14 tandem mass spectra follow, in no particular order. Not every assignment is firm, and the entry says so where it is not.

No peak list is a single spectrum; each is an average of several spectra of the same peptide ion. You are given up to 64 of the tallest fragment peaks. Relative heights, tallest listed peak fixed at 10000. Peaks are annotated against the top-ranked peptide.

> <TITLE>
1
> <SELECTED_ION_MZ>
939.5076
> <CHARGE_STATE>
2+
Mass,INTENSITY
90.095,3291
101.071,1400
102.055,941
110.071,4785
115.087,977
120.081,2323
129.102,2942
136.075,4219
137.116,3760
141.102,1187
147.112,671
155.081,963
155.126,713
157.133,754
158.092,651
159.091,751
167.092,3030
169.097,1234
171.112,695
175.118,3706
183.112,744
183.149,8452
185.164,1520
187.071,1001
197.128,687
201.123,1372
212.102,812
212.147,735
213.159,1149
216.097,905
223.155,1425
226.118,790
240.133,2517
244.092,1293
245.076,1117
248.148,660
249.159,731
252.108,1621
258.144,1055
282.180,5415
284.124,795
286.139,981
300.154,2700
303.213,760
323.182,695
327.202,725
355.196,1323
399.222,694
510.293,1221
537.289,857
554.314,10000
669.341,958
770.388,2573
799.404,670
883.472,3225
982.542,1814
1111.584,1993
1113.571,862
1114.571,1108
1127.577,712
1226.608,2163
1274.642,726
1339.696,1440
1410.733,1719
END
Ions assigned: 102.055 [imm(E)]; 110.071 [imm(H)]; 158.092 [y(1)-17]; 175.118 [y(1)]; 240.133 [b(3)-18]; 258.144 [b(3)]; 282.180 [int. PIA]; 300.154 [int. ALD]; 303.213 [y(2)]; 327.202 [a(4)]; 355.196 [b(4)]; 510.293 [int. PIALD]; 537.289 [y(4)-17]; 554.314 [y(4)]; 669.341 [y(5)]; 770.388 [y(6)]; 883.472 [y(7)]; 982.542 [y(8)]; 1111.584 [y(9)]; 1226.608 [y(10)]; 1339.696 [y(11)]; 1410.733 [y(12)]
Suggested sequence: GSLPIALDEVITDGH(cam)KR, probable; GSLPIALDEVITDGHK(cam)R, outside chance
Same sequence; the site is what is uncertain.
Mods: carbamidomethylation on H15; From protein: Bifunctional aldehyde-alcohol dehydrogenase AdhE (adhE, P0A9Q7); Order not shown by the fragments: G1-L3, G14-H15

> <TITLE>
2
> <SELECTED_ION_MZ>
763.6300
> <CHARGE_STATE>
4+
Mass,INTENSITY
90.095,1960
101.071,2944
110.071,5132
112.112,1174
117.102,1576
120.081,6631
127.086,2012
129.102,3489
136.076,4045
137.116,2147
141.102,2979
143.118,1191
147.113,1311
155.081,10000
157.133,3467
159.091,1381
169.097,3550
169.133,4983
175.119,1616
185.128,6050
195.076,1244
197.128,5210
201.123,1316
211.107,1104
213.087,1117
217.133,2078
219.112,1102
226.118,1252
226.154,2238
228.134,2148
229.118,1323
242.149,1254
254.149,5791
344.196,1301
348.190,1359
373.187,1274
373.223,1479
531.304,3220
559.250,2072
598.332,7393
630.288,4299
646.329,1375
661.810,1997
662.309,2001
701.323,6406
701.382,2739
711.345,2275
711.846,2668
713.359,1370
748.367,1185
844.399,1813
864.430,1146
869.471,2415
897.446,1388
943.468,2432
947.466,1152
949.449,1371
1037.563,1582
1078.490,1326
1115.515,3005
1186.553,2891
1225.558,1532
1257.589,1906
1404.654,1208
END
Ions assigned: 101.071 [imm(Q)]; 110.071 [imm(H)]; 120.081 [imm(F)]; 136.076 [imm(Y)]; 185.128 [y(1)]; 211.107 [b(2)-17]; 228.134 [b(2)]; 254.149 [int. PGV]; 348.190 [y(2)]; 598.332 [y(4)]; 713.359 [y(5)]; 844.399 [y(6)]; 864.430 [b(9)]; 943.468 [y(7)]; 947.466 [b(10)-18]; 1115.515 [y(9)]; 1186.553 [y(10)]; 1257.589 [y(11)]; 1404.654 [y(12)]
Suggested sequence: VQSGIHGNATQTSIPGVFAAGDVMDHIYR(+10), probable
Mods: a heavy SILAC label on R29; From protein: Thioredoxin reductase (trxB, P0A9P4); Order not shown by the fragments: V1-Q2, S3-A9, T10-V17, G21-D22, H26-I27

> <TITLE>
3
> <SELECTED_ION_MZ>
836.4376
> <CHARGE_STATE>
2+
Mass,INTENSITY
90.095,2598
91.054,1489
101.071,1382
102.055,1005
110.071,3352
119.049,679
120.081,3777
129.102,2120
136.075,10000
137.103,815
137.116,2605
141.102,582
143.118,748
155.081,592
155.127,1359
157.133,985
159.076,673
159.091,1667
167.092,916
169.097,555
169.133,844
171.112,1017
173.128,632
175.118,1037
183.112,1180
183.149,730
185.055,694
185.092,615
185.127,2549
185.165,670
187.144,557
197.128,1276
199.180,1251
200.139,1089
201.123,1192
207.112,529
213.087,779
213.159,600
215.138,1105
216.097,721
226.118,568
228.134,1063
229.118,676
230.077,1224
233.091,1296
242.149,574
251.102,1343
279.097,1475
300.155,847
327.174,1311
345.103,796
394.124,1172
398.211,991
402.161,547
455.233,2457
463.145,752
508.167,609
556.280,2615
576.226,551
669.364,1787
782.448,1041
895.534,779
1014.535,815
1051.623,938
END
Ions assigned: 136.075 [imm(Y)]; 137.116 [y(1)-18]; 155.127 [y(1)]; 251.102 [a(2)]; 279.097 [b(2)]; 327.174 [y(3)]; 345.103 [int. DDN]; 394.124 [b(3)]; 398.211 [y(4)]; 455.233 [y(5)]; 508.167 [b(4)]; 556.280 [y(6)]; 669.364 [y(7)]; 782.448 [y(8)]; 895.534 [y(9)]; 1051.623 [y(11)]
Suggested sequence: YDDNIGVIILTGAGDK(+8), secure
Mods: a heavy SILAC label on K16; From protein: 1,4-dihydroxy-2-naphthoyl-CoA synthase (menB, P0ABU0); Order not shown by the fragments: Y1-D2, G6-V7, G14-D15

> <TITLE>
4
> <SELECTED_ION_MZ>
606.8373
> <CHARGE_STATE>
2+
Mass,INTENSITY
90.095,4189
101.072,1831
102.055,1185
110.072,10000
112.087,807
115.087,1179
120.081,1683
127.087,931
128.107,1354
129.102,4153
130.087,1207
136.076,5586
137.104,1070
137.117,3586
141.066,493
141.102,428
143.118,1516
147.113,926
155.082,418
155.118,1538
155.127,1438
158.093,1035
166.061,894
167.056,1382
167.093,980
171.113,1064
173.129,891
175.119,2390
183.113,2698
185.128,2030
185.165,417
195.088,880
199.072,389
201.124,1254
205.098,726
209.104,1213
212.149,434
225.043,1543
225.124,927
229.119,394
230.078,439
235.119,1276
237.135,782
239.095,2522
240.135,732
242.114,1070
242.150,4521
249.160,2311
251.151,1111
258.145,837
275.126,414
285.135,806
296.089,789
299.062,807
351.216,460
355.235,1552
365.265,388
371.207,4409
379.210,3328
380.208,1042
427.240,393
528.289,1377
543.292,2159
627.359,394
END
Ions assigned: 101.072 [imm(Q)]; 137.117 [y(1)-18]; 155.127 [y(1)]; 173.129 [a(2)]; 183.113 [b(2)-18]; 201.124 [b(2)]; 212.149 [y(2)]; 427.240 [y(4)]; 528.289 [y(5)]; 627.359 [y(6)]
Suggested sequence: VTASVQVTNTGK(+8), probable
Mods: a heavy SILAC label on K12; From protein: Periplasmic beta-glucosidase (bglX, P33363); Order not shown by the fragments: V1-T2, A3-Q6, N9-T10

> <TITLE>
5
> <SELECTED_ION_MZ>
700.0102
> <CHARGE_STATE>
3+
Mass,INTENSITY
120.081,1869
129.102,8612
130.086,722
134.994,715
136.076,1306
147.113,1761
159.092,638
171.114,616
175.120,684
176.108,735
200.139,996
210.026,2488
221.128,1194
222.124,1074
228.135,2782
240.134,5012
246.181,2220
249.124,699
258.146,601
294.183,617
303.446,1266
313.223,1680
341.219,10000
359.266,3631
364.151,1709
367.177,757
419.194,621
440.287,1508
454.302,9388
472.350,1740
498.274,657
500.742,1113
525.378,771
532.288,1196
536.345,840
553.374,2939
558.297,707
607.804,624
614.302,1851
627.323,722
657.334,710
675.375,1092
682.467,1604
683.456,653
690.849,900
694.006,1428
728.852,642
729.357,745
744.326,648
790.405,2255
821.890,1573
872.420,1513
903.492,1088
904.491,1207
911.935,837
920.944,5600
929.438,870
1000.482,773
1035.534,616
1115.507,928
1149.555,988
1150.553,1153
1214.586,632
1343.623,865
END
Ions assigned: 120.081 [imm(F)]; 129.102 [y(1)-18]; 130.086 [y(1)-17]; 147.113 [y(1)]; 159.092 [imm(W)]; 240.134 [b(2)-18]; 258.146 [b(2)]; 294.183 [y(2)]; 364.151 [y(6)-17(2+)]; 498.274 [int. PTWL]; 500.742 [y(9)(2+)]; 614.302 [y(16)(3+)]; 627.323 [int. PTWLE]; 694.006 [parent-18(3+)]; 728.852 [y(13)(2+)]; 729.357 [y(13)(2+) 13C]; 744.326 [y(6)]; 821.890 [y(14)(2+)]; 872.420 [y(7)]; 911.935 [y(16)-18(2+)]; 920.944 [y(16)(2+)]; 929.438 [y(8)]; 1000.482 [y(9)]; 1115.507 [y(10)]; 1214.586 [y(11)]; 1343.623 [y(12)]
Suggested sequence: EKPTWLEVDAGKME(diox)GTFK, secure
Mods: dioxidation on E14; From protein: Small ribosomal subunit protein uS4 (rpsD, P0A7V8); Order not shown by the fragments: E1-K2, P3-T4, M13-T16

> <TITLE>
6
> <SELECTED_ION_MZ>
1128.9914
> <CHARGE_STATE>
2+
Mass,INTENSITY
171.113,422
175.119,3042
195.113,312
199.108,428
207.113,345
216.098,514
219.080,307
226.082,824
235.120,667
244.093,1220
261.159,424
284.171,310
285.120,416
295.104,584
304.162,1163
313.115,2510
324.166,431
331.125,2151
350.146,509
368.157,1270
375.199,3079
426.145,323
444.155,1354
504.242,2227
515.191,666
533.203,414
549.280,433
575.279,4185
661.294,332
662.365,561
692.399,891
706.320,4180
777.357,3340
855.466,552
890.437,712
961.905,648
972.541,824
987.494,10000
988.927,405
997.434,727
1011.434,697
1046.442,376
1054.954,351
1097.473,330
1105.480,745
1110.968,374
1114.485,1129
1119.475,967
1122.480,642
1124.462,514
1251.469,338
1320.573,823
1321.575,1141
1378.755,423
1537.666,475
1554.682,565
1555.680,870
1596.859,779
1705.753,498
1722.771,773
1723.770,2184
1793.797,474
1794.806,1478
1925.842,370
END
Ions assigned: 171.113 [int. PT-28]; 175.119 [y(1)]; 199.108 [int. PT]; 216.098 [a(2)]; 219.080 [int. SM]; 226.082 [b(2)-18]; 244.093 [b(2)]; 304.162 [y(2)]; 313.115 [b(3)-18]; 331.125 [b(3)]; 375.199 [y(3)]; 444.155 [b(4)-18]; 504.242 [y(4)]; 515.191 [b(5)-18]; 533.203 [b(5)]; 575.279 [y(5)]; 706.320 [y(6)]; 777.357 [y(7)]; 890.437 [y(8)]; 987.494 [y(9)]
Suggested sequence: ENSMACVSFPTCPLAMAEAER, secure
Mods: none; From protein: Sulfite reductase [NADPH] hemoprotein beta-component (cysI, P17846); Order not shown by the fragments: E1-N2, M4-A5, C6-C12

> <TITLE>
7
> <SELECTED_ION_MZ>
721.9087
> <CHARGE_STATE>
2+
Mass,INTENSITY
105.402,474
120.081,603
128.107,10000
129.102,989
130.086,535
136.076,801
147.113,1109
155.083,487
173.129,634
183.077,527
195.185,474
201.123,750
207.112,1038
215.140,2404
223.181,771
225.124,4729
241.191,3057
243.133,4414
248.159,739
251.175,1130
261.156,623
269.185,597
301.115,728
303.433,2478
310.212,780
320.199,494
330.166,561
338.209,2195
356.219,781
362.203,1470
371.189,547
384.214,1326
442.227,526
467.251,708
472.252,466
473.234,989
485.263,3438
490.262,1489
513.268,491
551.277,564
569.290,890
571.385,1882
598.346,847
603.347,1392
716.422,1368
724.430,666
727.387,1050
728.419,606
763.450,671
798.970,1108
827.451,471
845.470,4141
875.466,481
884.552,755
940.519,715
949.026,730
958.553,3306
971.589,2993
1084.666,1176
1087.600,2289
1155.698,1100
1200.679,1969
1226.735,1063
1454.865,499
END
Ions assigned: 128.107 [a(1)]; 129.102 [y(1)-18]; 130.086 [y(1)-17]; 147.113 [y(1)]; 173.129 [int. SL-28]; 201.123 [int. SL]; 215.140 [a(2)]; 225.124 [b(2)-18]; 243.133 [b(2)]; 261.156 [y(2)]; 330.166 [int. SLE]; 338.209 [b(3)-18]; 356.219 [b(3)]; 362.203 [y(3)]; 467.251 [b(4)-18]; 472.252 [y(4)-18]; 473.234 [y(4)-17]; 485.263 [b(4)]; 490.262 [y(4)]; 598.346 [b(5)]; 603.347 [y(5)]; 716.422 [y(6)]; 727.387 [b(6)]; 845.470 [y(7)]; 958.553 [y(8)]; 1087.600 [y(9)]; 1200.679 [y(10)]
Suggested sequence: (ac)-LSLEIEILQTNK, secure
Mods: acetylation on the N-terminus; Order not shown by the fragments: L1-S2

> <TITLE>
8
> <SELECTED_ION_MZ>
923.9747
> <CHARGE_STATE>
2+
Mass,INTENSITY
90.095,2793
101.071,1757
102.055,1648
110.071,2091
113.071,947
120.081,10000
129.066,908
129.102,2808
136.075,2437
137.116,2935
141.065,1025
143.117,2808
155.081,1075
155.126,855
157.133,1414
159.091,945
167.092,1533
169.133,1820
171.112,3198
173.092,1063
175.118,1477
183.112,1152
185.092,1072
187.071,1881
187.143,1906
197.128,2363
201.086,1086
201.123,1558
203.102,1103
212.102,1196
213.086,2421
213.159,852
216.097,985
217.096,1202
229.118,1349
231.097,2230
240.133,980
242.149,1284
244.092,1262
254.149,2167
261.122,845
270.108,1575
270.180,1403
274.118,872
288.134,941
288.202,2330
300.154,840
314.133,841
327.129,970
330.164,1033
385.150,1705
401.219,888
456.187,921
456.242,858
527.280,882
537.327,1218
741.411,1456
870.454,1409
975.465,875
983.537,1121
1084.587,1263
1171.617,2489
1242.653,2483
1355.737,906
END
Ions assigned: 102.055 [a(1)]; 120.081 [imm(F)]; 187.071 [b(2)]; 456.242 [y(4)]; 527.280 [y(5)]; 741.411 [y(7)]; 870.454 [y(8)]; 983.537 [y(9)]; 1084.587 [y(10)]; 1171.617 [y(11)]; 1242.653 [y(12)]; 1355.737 [y(13)]
Suggested sequence: EGFSALASTIETLAAAER(+10), secure
Mods: a heavy SILAC label on R18; From protein: Histidinol dehydrogenase (hisD, P06988); Order not shown by the fragments: E1-G2, F3-A5, T12-L13, A15-R18

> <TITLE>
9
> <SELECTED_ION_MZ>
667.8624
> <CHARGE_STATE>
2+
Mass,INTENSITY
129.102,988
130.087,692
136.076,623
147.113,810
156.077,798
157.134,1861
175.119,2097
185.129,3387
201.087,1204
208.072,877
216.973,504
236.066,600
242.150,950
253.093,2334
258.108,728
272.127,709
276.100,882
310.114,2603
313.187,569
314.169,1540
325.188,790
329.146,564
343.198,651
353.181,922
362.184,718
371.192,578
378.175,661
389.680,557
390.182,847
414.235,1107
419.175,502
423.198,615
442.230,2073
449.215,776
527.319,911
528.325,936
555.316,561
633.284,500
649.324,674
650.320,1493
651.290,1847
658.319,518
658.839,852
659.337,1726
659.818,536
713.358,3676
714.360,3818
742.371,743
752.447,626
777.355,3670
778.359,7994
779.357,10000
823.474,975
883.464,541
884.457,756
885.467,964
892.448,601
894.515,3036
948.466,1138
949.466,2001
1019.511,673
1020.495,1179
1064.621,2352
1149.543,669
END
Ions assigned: 129.102 [y(1)-18]; 130.087 [y(1)-17]; 147.113 [y(1)]; 253.093 [b(2)-18]; 310.114 [b(3)-18]; 423.198 [b(4)-18]; 752.447 [y(7)]; 823.474 [y(8)]; 894.515 [y(9)]; 1064.621 [y(11)]
Suggested sequence: (ac)-NNGIAANAVALHK, probable
Mods: acetylation on the N-terminus; Order not shown by the fragments: N1-N2, G3-I4, N7-H12

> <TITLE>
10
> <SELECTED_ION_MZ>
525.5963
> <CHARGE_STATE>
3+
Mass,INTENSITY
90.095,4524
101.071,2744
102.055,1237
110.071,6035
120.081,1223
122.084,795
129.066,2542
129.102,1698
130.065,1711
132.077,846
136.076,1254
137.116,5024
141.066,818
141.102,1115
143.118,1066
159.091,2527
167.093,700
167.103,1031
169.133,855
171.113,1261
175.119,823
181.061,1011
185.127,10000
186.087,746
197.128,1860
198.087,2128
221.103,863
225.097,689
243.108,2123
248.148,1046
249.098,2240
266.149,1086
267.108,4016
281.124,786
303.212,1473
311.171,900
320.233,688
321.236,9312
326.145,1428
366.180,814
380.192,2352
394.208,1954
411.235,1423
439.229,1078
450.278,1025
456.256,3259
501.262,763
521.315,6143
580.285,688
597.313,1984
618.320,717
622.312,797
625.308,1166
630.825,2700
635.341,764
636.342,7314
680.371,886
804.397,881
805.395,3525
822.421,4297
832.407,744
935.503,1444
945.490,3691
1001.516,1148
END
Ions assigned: 102.055 [imm(E)]; 143.118 [a(2)]; 159.091 [imm(W)]; 171.113 [b(2)]
Suggested sequence: IGANM(cam)IWDAEK(cam)R(cam), outside chance; IGANM(cam)IWDAE(cam)KR(cam), outside chance; IGANM(cam)IWD(cam)AEKR(cam), outside chance; IGANMIWDAE(cam)K(cam)R(cam), outside chance
Same sequence; the site is what is uncertain.

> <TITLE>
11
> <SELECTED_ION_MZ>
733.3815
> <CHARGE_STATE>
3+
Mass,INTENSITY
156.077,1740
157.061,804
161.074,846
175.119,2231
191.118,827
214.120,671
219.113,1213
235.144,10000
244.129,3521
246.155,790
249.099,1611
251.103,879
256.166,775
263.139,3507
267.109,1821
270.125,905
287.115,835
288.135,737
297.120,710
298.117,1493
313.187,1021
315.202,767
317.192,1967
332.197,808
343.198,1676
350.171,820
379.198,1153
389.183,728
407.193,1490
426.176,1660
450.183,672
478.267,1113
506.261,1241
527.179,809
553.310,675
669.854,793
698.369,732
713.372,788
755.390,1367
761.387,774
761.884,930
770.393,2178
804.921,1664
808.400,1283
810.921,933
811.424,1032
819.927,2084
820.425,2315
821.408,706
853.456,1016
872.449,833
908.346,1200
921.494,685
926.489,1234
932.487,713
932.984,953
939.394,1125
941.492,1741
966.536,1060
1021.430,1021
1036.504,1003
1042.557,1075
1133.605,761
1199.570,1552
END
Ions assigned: 175.119 [y(1)]; 235.144 [a(2)]; 244.129 [int. SGV]; 246.155 [y(2)]; 256.166 [int. GVV]; 263.139 [b(2)]; 313.187 [int. VVN]; 317.192 [y(3)]; 343.198 [int. SGVV]; 350.171 [b(3)]; 379.198 [a(4)]; 389.183 [b(4)-18]; 407.193 [b(4)]; 478.267 [a(5)]; 506.261 [b(5)]
Suggested sequence: VYSGVVNSGDTVLNSVK(hex)AAR, probable
Mods: a hexose on K17; From protein: Elongation factor G (fusA, P0A6M8); Order not shown by the fragments: V1-Y2, V6-K17

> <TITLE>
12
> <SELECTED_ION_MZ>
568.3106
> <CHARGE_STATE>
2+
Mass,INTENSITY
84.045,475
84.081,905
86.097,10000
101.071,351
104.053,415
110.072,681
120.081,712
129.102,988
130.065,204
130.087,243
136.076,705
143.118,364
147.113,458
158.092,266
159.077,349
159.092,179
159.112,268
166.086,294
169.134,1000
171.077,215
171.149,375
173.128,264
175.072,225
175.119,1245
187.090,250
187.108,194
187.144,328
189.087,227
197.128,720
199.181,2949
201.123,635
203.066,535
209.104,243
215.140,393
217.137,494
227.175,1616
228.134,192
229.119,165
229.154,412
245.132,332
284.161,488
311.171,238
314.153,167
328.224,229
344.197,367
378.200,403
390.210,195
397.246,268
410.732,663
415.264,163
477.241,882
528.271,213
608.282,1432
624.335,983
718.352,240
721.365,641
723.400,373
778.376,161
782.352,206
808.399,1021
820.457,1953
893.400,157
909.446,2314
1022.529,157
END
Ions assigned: 84.045 [imm(Q-17)]; 86.097 [imm(L/I)]; 101.071 [imm(Q)]; 104.053 [imm(M)]; 158.092 [y(1)-17]; 171.077 [int. TS-18]; 173.128 [int. SL-28]; 175.072 [int. SS]; 175.119 [y(1)]; 187.144 [int. LT-28]; 189.087 [int. TS]; 197.128 [int. LT-18]; 199.181 [a(2)]; 201.123 [int. SL]; 215.140 [int. LT]; 217.137 [int. LM-28]; 227.175 [b(2)]; 245.132 [int. LM]; 328.224 [b(3)]; 390.210 [y(3)]; 397.246 [b(4)-18]; 477.241 [y(4)]; 608.282 [y(5)]; 721.365 [y(6)]; 808.399 [y(7)]; 909.446 [y(8)]; 1022.529 [y(9)]
Suggested sequence: LLTSLMSSQR, secure
Mods: none; From protein: 1-acylglycerol-3-phosphate O-acyltransferase YihG (yihG, P32129); Order not shown by the fragments: S8-Q9

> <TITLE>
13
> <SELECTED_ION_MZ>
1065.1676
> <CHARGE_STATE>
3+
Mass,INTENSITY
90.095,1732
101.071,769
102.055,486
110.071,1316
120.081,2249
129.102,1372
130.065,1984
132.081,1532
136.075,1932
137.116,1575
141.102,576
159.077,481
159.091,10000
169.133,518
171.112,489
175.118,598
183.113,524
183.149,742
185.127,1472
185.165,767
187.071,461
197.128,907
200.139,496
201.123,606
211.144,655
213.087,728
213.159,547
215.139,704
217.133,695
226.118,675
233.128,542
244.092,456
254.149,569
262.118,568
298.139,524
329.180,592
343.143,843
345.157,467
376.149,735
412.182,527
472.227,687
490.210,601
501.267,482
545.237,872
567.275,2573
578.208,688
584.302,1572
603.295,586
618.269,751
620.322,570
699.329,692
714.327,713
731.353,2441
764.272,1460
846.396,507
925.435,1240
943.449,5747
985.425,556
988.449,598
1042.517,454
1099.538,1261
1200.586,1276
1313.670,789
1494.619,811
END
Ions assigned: 102.055 [imm(E)]; 110.071 [imm(H)]; 120.081 [imm(F)]; 185.127 [y(1)]; 262.118 [b(2)]; 345.157 [y(2)]; 545.237 [y(4)]; 985.425 [y(8)]; 988.449 [b(8)]
Suggested sequence: NFFDHVDIPAENINLLNGNAPDIDAEC(cam)R(+10), uncertain

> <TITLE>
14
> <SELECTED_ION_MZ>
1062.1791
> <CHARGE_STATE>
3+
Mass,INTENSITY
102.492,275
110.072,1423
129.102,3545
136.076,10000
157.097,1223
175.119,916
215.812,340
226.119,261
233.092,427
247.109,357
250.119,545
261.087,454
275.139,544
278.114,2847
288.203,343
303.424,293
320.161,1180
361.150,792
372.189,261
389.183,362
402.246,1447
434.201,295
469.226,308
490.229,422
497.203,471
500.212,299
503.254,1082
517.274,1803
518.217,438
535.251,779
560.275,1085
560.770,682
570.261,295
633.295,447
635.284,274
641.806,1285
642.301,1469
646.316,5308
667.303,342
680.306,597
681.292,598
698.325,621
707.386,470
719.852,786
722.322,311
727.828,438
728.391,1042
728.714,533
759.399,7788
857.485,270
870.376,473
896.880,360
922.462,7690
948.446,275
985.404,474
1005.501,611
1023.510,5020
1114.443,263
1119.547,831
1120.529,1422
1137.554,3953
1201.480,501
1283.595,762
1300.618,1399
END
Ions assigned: 129.102 [int. GV-28]; 136.076 [imm(Y)]; 157.097 [int. GV]; 175.119 [y(1)]; 250.119 [int. YN-28]; 278.114 [int. YN]; 288.203 [y(2)]; 320.161 [int. GVY]; 402.246 [y(3)]; 434.201 [int. GVYN]; 503.254 [y(8)-18(2+)]; 517.274 [y(4)]; 560.275 [y(9)-18(2+)]; 560.770 [y(9)-17(2+)]; 641.806 [y(10)-18(2+)]; 642.301 [y(10)-17(2+)]; 646.316 [y(5)]; 719.852 [y(12)-18(2+)]; 728.391 [b(6)]; 759.399 [y(6)]; 922.462 [y(7)]; 948.446 [y(25)(3+)]; 1005.501 [y(8)-18]; 1023.510 [y(8)]; 1119.547 [y(9)-18]; 1120.529 [y(9)-17]; 1137.554 [y(9)]; 1283.595 [y(10)-17]; 1300.618 [y(10)]
Suggested sequence: GQRVWTGGC(cam)DEAALARGVYNTYIEDNLR, probable
Mods: carbamidomethylation on C9; Order not shown by the fragments: G1-R3, V4-T6, G7-V18

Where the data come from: The sample was obtained from Escherichia coli. Tandem mass spectra were obtained by HCD.